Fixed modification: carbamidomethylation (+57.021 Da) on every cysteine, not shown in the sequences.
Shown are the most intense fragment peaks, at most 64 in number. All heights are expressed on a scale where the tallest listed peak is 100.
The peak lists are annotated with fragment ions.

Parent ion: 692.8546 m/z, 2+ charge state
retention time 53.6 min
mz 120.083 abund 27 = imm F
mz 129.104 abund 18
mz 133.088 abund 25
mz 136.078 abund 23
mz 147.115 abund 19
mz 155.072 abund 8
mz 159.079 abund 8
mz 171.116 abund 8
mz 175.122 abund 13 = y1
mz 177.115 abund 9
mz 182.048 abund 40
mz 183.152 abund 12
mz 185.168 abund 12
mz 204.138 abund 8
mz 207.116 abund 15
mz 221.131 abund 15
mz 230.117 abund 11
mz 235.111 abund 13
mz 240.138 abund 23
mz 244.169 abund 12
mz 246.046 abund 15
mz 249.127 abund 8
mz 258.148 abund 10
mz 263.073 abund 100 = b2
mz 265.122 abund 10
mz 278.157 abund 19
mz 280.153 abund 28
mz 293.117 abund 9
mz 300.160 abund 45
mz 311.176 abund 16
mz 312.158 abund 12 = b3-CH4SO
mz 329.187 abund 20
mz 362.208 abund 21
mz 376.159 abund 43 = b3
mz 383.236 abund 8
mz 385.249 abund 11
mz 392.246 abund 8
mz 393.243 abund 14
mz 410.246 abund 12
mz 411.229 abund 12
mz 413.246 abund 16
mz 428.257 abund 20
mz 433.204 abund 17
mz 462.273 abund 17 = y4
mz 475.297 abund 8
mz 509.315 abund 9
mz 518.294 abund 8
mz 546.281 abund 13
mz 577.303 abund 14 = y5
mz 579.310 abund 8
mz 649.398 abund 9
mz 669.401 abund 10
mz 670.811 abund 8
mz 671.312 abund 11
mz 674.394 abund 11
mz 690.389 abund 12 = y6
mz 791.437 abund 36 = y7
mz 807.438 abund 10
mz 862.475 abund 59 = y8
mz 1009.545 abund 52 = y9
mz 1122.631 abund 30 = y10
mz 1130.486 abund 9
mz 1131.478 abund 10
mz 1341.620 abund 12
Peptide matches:
* DM[Oxidation]LFATLDTSVR (very strong, 99%)
PTMs: oxidation on M2; Calculated mass: 1383.6704 Da; Mass error: +17.5 ppm; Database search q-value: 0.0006

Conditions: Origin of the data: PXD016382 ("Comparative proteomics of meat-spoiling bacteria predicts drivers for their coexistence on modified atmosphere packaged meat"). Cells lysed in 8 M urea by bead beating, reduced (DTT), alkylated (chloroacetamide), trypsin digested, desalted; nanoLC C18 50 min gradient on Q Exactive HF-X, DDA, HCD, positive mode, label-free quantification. The sample: material: bacterial cells; medium: meat simulation medium; time: exponential growth phase. Digestion of the proteins employed trypsin. These are HCD spectra acquired on Q Exactive HF-X.